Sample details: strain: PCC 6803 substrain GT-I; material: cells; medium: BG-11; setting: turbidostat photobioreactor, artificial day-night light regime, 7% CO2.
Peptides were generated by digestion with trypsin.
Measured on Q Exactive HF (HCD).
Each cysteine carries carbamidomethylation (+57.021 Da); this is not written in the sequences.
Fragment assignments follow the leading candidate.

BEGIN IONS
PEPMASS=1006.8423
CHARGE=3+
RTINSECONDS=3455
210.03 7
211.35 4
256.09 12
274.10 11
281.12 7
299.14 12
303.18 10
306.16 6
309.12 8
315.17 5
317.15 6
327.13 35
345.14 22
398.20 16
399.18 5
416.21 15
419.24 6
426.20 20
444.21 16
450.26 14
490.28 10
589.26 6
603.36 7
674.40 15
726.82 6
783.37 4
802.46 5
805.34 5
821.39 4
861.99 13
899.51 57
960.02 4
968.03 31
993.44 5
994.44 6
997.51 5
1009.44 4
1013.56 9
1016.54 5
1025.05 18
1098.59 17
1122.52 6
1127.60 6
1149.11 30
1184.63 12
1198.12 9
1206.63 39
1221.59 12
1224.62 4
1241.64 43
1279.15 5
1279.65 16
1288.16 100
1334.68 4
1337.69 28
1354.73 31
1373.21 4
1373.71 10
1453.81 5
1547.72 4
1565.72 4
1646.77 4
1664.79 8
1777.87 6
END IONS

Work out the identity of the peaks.
306.16: y2, 419.24: y3, 490.28: y4, 603.36: y5, 674.40: y6, 802.46: y7, 899.51: y8, 450.26: y8^2, 1013.56: y9, 1127.60: y10, 1184.63: y11, 1241.64: y12, 1354.73: y13, 1453.81: y14, 861.99: y16^2, 968.03: y18^2, 1025.05: y19^2, 1098.59: y20^2, 1149.11: y21^2, 1206.63: y22^2, 1288.16: y23^2, 1337.69: y24^2, 1373.21: y25^2, 274.10: b3, 345.14: b4, 444.21: b5, 726.82: b13^2, 1565.72: b14, 783.37: b14^2, 1664.79: b15, 1777.87: b16, 1224.62: y12-NH3, 1016.54: y19-NH3^2, 1198.12: y22-NH3^2, 1279.15: y23-H2O^2, 1279.65: y23-NH3^2, 256.09: b3-H2O, 327.13: b4-H2O, 426.20: b5-H2O, 589.26: b6-H2O, 805.34: b8-H2O, 1547.72: b14-H2O, 1646.77: b15-H2O, 317.15: a4, 416.21: a5, 315.17: int GSAV, 1373.71: y25^2 isotope

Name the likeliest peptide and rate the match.
EGSAVYDTFNPDRIVLGGNNPQALALMR, 99%

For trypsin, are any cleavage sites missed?
1 missed: after R13.